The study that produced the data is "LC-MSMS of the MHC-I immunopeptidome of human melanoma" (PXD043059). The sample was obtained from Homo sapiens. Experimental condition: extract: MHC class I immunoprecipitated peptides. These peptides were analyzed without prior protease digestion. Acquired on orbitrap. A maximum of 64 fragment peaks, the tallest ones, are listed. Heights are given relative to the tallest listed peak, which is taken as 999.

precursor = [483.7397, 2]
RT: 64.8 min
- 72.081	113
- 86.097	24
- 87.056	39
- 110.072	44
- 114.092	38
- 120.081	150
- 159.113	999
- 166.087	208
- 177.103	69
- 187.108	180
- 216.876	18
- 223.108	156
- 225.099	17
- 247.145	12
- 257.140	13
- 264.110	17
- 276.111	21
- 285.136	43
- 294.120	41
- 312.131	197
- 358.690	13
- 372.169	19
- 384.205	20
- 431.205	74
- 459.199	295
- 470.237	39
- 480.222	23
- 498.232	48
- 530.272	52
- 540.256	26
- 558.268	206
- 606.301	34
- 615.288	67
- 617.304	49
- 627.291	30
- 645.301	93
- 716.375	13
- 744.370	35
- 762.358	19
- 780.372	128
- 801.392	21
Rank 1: SVSSHFVGF, probability 0.99
Elemental formula: C45H63N11O13; Monoisotopic mass: 965.4607 Da; Error: +4.3 ppm; Cleavages seen: 6 of 8
Ion assignments:
  72.081 Imm-V
  110.072 Imm-H
  120.081 Imm-F
  159.113 a2
  166.087 y1
  187.108 b2
  223.108 y2
  225.099 int SH
  247.145 int FV
  257.140 int HF-28
  285.136 int HF
  294.120 int SSH-18
  312.131 int SSH
  372.169 int SHF
  384.205 int HFV
  459.199 int SSHF
  470.237 a5
  480.222 b5-18
  498.232 b5
  606.301 y5
  617.304 a6
  627.291 b6-18
  645.301 b6
  716.375 a7
  744.370 b7
  762.358 y7-18
  780.372 y7
  801.392 b8